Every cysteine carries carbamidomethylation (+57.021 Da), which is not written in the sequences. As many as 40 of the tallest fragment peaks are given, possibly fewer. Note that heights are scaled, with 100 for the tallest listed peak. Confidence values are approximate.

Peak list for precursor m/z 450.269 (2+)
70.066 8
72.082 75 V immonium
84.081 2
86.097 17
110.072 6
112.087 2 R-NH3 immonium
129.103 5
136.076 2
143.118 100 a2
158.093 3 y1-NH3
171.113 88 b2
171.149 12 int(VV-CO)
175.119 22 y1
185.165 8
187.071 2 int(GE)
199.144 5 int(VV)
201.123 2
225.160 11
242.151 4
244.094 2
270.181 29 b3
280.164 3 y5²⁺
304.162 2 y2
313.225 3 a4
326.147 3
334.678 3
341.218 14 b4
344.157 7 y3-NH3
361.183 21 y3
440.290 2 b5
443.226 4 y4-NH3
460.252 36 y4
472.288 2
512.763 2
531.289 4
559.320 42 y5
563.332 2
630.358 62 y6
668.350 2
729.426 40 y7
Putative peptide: AVVAVVGER [99%]
Molecular formula: C39H70N12O12
Bond coverage: 7 of 8
Protein match: R3H domain-containing protein (FRAAL6880, Q0RAN8)
Species: Frankia alni

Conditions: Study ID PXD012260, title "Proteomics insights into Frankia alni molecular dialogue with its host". organism=Frankia alni ACN14a. Digestion protease: trypsin. These spectra were measured on Q Exactive.